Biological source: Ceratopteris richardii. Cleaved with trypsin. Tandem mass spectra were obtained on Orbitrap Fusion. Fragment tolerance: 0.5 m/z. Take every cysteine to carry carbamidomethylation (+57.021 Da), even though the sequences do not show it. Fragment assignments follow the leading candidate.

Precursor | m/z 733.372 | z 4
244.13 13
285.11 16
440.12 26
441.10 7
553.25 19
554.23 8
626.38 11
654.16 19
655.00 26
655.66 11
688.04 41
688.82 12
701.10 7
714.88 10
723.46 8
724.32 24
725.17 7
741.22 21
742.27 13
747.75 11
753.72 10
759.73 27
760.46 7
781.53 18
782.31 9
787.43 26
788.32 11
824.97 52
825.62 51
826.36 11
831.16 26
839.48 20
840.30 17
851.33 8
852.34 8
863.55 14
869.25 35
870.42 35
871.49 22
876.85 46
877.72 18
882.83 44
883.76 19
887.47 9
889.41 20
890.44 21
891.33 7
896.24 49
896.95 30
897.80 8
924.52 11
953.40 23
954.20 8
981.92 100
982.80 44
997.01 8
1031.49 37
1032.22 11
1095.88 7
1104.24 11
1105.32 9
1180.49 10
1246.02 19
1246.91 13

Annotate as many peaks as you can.
244.13 → y2 +PK
440.12 → y4 +PV
553.25 → y5 +L
654.16 → y6 +T
741.22 → y7 +S
869.25 → y8 +Q
882.83 → y24^3+
285.11 → b3 +NGI
747.75 → b13^2+
839.48 → b15^2+ +PS
924.52 → b17^2+ +IG
981.92 → b18^2+ +D
655.00 → b18^3+
1031.49 → b19^2+ +V
688.04 → b19^3+
1095.88 → b20^2+ +Q
759.73 → b21^3+ +S
1246.02 → b23^2+ +TL
863.55 → b24^3+ +P
723.46 → y7-H2O
724.32 → y7-NH3
851.33 → y8-H2O
852.34 → y8-NH3
1180.49 → b22-H2O^2+
896.24 → b16^2+ or b25^3+
441.10 → y4 isotope
554.23 → y5 isotope
725.17 → y7-NH3 isotope

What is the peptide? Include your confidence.
NGIPYHPLHDEGYPSIGDVQSTLPVPK
Certainty: firm, 99%

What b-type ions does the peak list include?
b3, b13, b15, b17, b18, b19, b20, b21, b23 and b24.

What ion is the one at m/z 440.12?
The peak at m/z 440.12 is assigned to y4, which represents the last 4 residues (PVPK), charge 1+.

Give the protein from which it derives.
Phosphoadenosine phosphosulphate reductase domain-containing protein (KP509_13G069400, A0A8T2TIT6), residues 272 to 298.